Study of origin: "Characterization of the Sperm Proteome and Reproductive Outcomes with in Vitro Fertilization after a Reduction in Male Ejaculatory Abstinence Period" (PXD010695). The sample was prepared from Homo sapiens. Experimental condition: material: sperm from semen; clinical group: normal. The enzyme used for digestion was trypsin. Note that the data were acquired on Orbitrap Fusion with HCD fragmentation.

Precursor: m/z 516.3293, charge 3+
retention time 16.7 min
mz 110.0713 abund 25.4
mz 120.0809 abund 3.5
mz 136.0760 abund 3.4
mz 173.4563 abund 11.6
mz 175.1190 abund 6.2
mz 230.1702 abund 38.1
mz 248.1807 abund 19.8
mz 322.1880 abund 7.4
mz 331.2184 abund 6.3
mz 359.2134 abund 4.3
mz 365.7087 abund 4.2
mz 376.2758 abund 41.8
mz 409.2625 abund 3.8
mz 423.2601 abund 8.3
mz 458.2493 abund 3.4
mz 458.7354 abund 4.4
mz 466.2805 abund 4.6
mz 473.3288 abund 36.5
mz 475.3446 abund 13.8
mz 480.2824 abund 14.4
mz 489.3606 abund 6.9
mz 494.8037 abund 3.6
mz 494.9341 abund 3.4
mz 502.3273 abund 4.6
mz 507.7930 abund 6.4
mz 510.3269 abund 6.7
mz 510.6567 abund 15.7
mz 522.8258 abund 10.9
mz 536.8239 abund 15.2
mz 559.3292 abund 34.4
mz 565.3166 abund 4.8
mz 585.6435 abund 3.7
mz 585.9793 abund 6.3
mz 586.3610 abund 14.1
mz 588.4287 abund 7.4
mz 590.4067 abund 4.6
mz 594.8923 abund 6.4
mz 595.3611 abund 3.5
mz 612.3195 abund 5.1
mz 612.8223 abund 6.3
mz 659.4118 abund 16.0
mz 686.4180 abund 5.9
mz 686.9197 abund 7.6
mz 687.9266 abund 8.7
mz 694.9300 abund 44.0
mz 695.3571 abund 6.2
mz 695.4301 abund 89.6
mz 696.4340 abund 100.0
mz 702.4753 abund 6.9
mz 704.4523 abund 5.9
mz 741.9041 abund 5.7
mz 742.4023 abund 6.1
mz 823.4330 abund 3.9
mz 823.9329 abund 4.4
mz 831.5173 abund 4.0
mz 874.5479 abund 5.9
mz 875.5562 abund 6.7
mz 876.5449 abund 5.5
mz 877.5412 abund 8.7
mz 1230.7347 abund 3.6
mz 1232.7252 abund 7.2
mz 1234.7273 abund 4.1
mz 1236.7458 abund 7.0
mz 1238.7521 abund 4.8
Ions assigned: y1 +K(+229.16) (376.2758), y2 +V (475.3446), y3 +L (588.4287), y4 +N (702.4753), y5 +E (831.5173), y6++ +K(+229.16) (594.8923), b1 +(+229.16)-E (359.2134), b3++ +K(+229.16)E (423.2601), b4++ +N (480.2824), b5++ +L (536.8239), b6++ +V (586.3610), a1 (331.2184), parent-H2O+++ (510.3269), parent-NH3+++ (510.6567), whole tag (230.1702)
Assignment: (+229.16)-EK(+229.16)ENLVK(+229.16)
Assignment confidence: 99%
Formula: C61[13C]12H126N13[15N]3O19 | Matched intensity: 25% | Source protein: Coiled-coil domain-containing protein 39 (CCDC39, Q9UFE4) | Residues: 257-263 | Observed mass: 1545.966 Da